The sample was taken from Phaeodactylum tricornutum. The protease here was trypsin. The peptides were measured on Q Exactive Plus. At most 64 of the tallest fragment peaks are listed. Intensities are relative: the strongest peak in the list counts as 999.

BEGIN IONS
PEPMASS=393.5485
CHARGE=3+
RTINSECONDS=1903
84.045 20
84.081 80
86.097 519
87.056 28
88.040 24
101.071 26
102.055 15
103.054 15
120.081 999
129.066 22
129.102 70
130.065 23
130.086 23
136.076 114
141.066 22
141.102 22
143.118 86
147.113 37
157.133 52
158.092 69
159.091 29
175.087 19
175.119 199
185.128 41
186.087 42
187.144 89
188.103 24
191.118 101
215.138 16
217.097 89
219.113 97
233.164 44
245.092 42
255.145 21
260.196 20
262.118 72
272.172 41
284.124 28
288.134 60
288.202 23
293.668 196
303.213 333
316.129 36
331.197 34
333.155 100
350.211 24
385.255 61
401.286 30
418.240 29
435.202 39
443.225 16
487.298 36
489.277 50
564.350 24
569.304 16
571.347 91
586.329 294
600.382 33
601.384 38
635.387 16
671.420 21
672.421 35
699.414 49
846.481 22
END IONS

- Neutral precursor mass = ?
  With 1.00728 as the proton mass, (m/z − 1.00728) × 3 = 1177.624 Da.

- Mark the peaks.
  Imm-K-17 84.081
Imm-L/I 86.097
Imm-N 87.056
Imm-D 88.040
Imm-F 120.081
y1-17 158.092
y1 175.119
internal NA 186.087
internal AF-28 191.118
internal AF 219.113
b2-17 245.092
b2 262.118
internal PAD 284.124
y5^2 293.668
y2 303.213
b3-17 316.129
b3 333.155
y6^2 350.211
y3 418.240
y4 489.277
y5-17 569.304
y5 586.329
y6 699.414
y7 846.481

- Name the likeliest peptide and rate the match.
  1. FNAFLPADKR (very high, 99%)

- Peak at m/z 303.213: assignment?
  Peak m/z 303.213 -> y2: the last 2 residues (KR), charge 1+.

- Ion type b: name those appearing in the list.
  b2 and b3.